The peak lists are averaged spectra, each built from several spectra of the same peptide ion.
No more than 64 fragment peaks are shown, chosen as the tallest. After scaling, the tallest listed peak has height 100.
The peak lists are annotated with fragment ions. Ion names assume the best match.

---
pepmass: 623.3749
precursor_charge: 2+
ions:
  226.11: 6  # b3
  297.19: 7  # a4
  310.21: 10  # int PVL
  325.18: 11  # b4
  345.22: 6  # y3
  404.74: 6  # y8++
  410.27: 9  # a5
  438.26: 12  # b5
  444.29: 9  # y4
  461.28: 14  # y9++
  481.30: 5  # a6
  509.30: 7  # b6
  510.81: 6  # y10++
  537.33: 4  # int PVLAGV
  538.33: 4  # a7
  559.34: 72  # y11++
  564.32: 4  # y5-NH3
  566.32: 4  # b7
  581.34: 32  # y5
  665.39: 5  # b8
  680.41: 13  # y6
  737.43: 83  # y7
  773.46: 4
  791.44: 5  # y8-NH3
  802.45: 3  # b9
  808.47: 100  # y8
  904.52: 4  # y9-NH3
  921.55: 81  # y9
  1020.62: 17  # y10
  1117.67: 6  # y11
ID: GAPVLAGVHVAVR [0.99]
Modified residues: none
Theoretical neutral mass: 1244.7353 Da

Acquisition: This sample is of Zea mays origin. Tandem mass spectra were obtained by CID.